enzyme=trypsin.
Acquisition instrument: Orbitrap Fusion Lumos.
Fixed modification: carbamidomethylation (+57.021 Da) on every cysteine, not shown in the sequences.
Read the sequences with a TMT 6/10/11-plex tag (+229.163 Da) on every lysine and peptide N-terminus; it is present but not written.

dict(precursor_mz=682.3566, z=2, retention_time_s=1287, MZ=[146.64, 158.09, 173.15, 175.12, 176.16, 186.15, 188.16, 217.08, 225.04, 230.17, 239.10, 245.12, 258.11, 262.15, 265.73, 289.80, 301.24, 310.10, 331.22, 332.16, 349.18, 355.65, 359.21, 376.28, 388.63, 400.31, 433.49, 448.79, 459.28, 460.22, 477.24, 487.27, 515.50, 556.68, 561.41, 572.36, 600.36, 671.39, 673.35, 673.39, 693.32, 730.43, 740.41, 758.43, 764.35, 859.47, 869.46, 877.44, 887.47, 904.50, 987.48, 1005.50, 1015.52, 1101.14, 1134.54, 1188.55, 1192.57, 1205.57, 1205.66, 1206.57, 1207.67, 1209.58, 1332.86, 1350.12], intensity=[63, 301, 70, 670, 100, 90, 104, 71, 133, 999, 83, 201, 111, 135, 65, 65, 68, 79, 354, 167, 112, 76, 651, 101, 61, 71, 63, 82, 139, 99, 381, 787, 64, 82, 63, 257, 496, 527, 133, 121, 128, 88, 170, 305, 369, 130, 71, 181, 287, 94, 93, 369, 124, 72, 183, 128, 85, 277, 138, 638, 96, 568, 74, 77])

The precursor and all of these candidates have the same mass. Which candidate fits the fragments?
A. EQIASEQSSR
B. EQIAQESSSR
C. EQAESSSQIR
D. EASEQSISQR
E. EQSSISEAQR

A; EQIASEQSSR.

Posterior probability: 99%
Labelled peaks:
  230.17 whole tag
  487.27 b2
  175.12 y1
  359.21 b1
  671.39 b4
  600.36 b3
  477.24 y4
  764.35 y7
  1005.50 y9
  331.22 a1
  758.43 b5
  158.09 y1-NH3
  887.47 b6
  572.36 a3
  245.12 y2-NH3
  877.44 y8
  740.41 b5-H2O
  332.16 y3-NH3
  459.28 a2
  262.15 y2
  673.35 prec-H2O 2+
  859.47 a6
  693.32 y6
  1015.52 b7
  349.18 y3
  258.11 int(EQ)
  460.22 y4-NH3
  987.48 y9-H2O
  730.43 a5
  217.08 int(SE)
  869.46 b6-H2O